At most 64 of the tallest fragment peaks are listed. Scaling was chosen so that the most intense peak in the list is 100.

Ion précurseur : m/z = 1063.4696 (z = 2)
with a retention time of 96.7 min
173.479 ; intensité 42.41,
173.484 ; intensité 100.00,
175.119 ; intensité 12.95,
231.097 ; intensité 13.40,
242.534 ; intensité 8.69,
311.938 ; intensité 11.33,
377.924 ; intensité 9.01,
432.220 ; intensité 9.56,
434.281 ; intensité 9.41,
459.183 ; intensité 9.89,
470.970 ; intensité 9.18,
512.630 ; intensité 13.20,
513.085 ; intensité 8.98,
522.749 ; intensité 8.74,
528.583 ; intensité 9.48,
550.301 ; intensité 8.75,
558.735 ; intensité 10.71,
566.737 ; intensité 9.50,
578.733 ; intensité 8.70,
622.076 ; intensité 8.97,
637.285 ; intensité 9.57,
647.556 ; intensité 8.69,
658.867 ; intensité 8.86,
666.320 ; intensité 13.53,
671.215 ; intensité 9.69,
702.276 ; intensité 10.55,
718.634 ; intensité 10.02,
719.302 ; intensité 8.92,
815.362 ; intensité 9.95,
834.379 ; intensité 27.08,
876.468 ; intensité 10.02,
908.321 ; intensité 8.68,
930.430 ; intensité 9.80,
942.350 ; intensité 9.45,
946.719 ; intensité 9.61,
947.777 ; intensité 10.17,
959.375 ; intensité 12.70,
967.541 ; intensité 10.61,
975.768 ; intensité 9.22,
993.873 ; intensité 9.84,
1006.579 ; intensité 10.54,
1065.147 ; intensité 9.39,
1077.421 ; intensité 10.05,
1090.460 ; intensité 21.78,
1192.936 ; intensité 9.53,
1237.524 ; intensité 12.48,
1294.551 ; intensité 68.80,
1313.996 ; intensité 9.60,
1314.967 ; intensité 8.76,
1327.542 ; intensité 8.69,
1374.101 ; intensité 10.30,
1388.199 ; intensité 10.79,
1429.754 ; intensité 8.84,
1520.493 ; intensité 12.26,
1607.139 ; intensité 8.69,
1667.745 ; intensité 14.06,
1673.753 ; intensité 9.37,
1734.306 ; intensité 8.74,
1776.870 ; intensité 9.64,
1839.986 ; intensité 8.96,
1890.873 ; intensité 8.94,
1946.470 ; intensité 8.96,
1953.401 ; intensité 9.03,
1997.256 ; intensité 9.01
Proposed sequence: TENNPYLGFC(+57.02)YTSFQER [secure]
Modifications: carbamidomethylation on C10
Formula: C94H132N24O31S
Share of listed intensity explained: 29%
Taxon: Chlamydomonas reinhardtii
Measured neutral mass: 2124.925 Da
Fragment matches: y1 (175.12), b2 (231.10), y3 (432.22), b4 (459.18), y5 (666.32), b6-NH3 (702.28), b6 (719.30), b7-NH3 (815.36), y13++ (834.38), y7 (930.43), y8 (1090.46), y9 (1237.52), y10 (1294.55), y13 (1667.75)

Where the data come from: Biological source: Chlamydomonas reinhardtii. Sample conditions: material: soluble secretome of mating gametes; extract: SDS-PAGE gel slice, tryptic digest. Peptides were generated by digestion with trypsin. Precursors were fragmented using HCD; instrument: Orbitrap Fusion.